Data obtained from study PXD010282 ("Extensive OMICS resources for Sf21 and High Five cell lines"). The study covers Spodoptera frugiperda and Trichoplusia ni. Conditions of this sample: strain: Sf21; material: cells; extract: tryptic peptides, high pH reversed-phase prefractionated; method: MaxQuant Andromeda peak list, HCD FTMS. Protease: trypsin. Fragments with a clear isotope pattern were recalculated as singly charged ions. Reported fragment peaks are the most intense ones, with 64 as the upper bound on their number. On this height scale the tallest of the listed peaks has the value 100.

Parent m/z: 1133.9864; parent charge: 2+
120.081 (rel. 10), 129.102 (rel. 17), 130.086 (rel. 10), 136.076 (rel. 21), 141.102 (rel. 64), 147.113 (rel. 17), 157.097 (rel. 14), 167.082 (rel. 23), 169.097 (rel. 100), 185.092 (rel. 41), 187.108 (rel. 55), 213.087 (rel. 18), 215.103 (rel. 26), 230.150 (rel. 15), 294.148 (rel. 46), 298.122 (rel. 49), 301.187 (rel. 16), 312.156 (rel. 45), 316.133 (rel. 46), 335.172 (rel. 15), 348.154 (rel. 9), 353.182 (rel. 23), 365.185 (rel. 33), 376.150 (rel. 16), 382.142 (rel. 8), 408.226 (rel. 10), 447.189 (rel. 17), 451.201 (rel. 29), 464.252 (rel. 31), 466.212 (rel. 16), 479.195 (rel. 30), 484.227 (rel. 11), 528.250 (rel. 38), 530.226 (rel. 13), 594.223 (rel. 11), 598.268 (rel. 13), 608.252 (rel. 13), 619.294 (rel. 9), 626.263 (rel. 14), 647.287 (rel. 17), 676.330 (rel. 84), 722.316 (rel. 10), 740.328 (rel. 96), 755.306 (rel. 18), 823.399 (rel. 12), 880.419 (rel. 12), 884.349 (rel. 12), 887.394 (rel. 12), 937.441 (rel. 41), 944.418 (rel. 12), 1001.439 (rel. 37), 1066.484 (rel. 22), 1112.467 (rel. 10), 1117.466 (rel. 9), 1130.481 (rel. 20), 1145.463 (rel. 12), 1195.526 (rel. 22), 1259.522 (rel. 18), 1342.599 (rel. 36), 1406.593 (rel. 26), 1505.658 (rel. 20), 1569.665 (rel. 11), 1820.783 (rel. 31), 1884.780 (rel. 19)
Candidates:
1) DVPAPSMYFEEGGFPDYAM[Oxidation]K	0.99
Modifications: oxidation on M19
Formula: C103H143N21O33S2
Precursor error: -0.7 ppm
Backbone bonds with an ion: 15 of 19
Neutral mass: 2265.958 Da
Residues whose order the peaks leave open: D1-V2, P5-M7, P15-D16
What each peak is: 740.328 y6; 676.330 y6-CH4SO; 187.108 a2; 298.122 int PSM-H2O; 294.148 y2; 316.133 int PSM; 312.156 b3; 937.441 y9-CH4SO; 528.250 y4; 1001.439 y9; 1342.599 y12-CH4SO; 365.185 y3; 464.252 y4-CH4SO; 1820.783 y16-CH4SO; 479.195 int PSMY; 1406.593 y12; 215.103 b2; 353.182 int PAPS; 1195.526 y11-CH4SO; 1066.484 y10-CH4SO; 136.076 immonium Y; 1505.658 y13-CH4SO; 1130.481 y10; 1884.780 y16; 1259.522 y11; 755.306 int PSMYFE; 647.287 int PAPSMY; 129.102 y1-H2O; 147.113 y1; 447.189 int PDYA; 376.150 int PDY; 301.187 y3-CH4SO; 230.150 y2-CH4SO; 626.263 int PSMYF; 887.394 y7; 880.419 y8-CH4SO; 944.418 y8; 823.399 y7-CH4SO; 594.223 int PDYAM[Oxidation]; 1569.665 y13; 120.081 immonium F; 130.086 y1-NH3; 1112.467 y10-H2O; 722.316 y6-H2O; 382.142 int SMY